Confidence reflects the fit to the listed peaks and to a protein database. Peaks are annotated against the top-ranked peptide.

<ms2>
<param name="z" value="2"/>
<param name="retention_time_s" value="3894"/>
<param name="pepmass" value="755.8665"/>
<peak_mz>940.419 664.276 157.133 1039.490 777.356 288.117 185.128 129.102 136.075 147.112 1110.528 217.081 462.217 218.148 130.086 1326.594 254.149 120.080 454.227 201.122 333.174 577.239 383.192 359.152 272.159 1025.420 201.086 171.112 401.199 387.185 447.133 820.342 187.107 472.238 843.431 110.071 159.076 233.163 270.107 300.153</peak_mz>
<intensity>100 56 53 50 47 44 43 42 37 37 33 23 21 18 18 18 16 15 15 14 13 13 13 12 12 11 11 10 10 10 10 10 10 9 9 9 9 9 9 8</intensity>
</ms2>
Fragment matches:
940.419: y8
664.276: y6
157.133: a2
1039.490: y9
777.356: y7
288.117: SQ(deam)A internal
185.128: b2
129.102: y1-H2O
136.075: Y immonium
147.112: y1
1110.528: y10
217.081: SQ(deam) internal
462.217: y4
218.148: y2
130.086: y1-NH3
1326.594: y12
254.149: b3-H2O
454.227: b5-H2O
201.122: y2-NH3
333.174: y3
577.239: y5
383.192: b4-H2O
272.159: b3
201.086: Q(deam)A internal
171.112: AV internal
401.199: b4
387.185: SQ(deam)AV internal
447.133: SDED internal
472.238: b5
270.107: SQ(deam)A-H2O internal
300.153: Q(deam)AV internal
Peptide: ALSQ(deam)AVYISDEDAK
Assignment confidence: 0.99
Modified residues: deamidation on Q4; Theoretical neutral mass: 1509.7199 Da; Precursor mass error: -0.9 ppm; Share of listed intensity explained: 90%; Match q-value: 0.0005; Observed mass: 1509.718 Da; Order taken from the database: A1-L2

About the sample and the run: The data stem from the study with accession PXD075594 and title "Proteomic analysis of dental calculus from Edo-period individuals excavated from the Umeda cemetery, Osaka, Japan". Protein cleavage by trypsin. Peptides were fragmented with HCD and the spectra were recorded on Q Exactive Plus.